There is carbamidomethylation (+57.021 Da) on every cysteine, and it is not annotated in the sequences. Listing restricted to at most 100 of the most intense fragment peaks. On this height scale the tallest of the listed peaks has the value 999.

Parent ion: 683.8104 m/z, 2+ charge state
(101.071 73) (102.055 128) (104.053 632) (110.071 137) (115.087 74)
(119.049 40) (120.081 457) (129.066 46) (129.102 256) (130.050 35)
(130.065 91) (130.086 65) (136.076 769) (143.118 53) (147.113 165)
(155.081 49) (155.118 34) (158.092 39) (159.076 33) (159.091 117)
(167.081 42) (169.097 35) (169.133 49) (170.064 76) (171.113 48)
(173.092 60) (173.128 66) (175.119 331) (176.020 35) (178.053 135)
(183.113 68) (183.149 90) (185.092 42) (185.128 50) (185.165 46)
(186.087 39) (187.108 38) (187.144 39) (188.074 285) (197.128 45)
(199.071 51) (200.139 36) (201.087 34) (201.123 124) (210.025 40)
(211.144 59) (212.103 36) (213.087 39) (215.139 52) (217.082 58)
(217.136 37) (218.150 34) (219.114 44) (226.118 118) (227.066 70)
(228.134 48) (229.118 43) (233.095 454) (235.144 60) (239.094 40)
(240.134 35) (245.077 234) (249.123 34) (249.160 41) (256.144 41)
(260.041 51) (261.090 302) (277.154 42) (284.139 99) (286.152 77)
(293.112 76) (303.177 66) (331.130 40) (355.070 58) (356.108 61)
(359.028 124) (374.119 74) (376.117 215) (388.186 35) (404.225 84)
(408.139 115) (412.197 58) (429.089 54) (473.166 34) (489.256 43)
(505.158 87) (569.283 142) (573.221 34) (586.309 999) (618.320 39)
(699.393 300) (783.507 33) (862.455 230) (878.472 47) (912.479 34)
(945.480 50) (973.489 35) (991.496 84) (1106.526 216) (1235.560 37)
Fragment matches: {"y4": 586.31, "imm. Y": 136.08, "imm. M": 104.05, "a2": 233.10, "y1": 175.12, "b2": 261.09, "y5": 699.39, "internal ED": 245.08, "y6": 862.46, "y8": 1106.53, "b3": 376.12, "y4-NH3": 569.28, "imm. E": 102.06, "imm. W": 159.09, "internal DEY": 408.14, "internal PW": 284.14, "internal LP-CO": 183.15, "b4": 505.16, "y7": 991.50, "y2-NH3": 286.15, "internal EY": 293.11, "internal EDE": 374.12, "imm. Q": 101.07, "internal ED-H2O": 227.07, "y2": 303.18, "internal EDE-H2O": 356.11, "internal LP": 211.14, "internal PWQ": 412.20, "internal ED-CO": 217.08, "y3": 489.26, "internal YL": 277.15, "internal YL-CO": 249.16, "internal PW-CO": 256.14, "y1-NH3": 158.09, "y9": 1235.56, "y7-H2O": 973.49}
Proposed peptide: MEDEYLPWQR
How sure: near certain
Error: +2.9 ppm
Matched intensity: 60%
Bond coverage: 9 of 9
Observed mass: 1365.606 Da

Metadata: Proteins were cut into peptides with trypsin. The instrument in this experiment was Q Exactive; ions were fragmented by HCD.